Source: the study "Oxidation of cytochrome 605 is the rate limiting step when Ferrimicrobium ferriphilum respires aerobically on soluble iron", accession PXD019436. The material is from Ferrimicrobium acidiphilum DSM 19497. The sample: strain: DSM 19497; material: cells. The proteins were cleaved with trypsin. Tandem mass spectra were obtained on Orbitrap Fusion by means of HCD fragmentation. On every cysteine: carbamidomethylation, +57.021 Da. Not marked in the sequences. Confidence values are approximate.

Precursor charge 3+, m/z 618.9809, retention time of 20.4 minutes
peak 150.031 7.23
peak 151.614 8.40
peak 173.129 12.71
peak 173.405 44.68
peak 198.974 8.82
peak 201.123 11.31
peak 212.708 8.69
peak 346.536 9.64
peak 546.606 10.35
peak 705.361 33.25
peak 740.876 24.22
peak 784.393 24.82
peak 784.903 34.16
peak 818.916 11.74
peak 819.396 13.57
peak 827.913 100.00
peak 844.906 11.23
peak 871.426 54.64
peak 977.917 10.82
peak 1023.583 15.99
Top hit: LSSSAGCNPRPPYALHK - strong, 90%
PTMs: only the fixed ones; Chemical formula: C80H127N25O24S; Calculated monoisotopic mass: 1853.9207 Da; Mass error: +0.1 ppm; Explained intensity: 63%; Bond coverage: 5 of 16; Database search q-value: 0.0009; Organism: Ferrimicrobium acidiphilum; Observed mass: 1853.921 Da; Specificity: one end was not made by the enzyme; Order not fixed by the main ion series: G6-K17
Interpreted peaks: 173.129 (a2), 201.123 (b2), 705.361 (y12^2), 740.876 (y13^2), 784.393 (y14^2), 818.916 (y15-H2O^2), 819.396 (y15-NH3^2), 827.913 (y15^2), 871.426 (y16^2)